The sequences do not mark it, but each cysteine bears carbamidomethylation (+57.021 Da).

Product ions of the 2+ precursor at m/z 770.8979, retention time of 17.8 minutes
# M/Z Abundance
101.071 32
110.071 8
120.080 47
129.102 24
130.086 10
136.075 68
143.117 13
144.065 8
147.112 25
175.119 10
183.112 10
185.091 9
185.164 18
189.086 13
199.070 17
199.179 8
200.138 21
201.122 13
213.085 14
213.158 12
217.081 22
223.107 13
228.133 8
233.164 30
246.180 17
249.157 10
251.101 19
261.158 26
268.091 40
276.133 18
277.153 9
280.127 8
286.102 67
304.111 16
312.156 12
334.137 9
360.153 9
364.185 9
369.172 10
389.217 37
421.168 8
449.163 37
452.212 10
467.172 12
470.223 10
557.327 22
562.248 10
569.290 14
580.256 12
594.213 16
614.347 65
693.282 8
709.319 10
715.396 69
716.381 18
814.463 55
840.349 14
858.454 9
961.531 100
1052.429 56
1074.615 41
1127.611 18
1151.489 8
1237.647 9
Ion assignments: y1 at 147.112; y2 at 246.180; y5 at 557.327; y6 at 614.347; y7 at 715.396; y8 at 814.463; y9 at 961.531; y10 at 1074.615; b2 at 217.081; b3 at 304.111; b4 at 467.172; b5 at 580.256; y1-H2O at 129.102; y1-NH3 at 130.086; b2-H2O at 199.070; b3-H2O at 286.102; b4-H2O at 449.163; b5-H2O at 562.248; b6-H2O at 709.319; a2 at 189.086; int. VT-H2O at 183.112; int. PD-CO at 185.091; int. VT at 201.122; int. PD at 213.085; int. SY-CO at 223.107; int. LF-CO at 233.164; int. YL-CO at 249.157; int. SY at 251.101; int. LF at 261.158; int. YL at 277.153; int. PDV at 312.156; int. SYL at 364.185; int. GPDV at 369.172; imm F at 120.080; imm Y at 136.075
Rank 1: DTSYLFVTGPDVVK (confidence 0.99)
Bonds covered: 10 of 13
Organism: Dictyostelium discoideum
Measured neutral mass: 1539.781 Da
Residues whose order the peaks leave open: D1-T2, P10-V12

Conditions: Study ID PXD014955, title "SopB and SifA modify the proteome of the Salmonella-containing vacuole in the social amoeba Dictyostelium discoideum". Organisms in this study: Dictyostelium discoideum and Salmonella enterica subsp. enterica serovar Typhimurium str. 14028S. Sample details: fraction: gel slice 6. Proteins were cut into peptides with trypsin. Instrument = Q Exactive; fragmentation = HCD.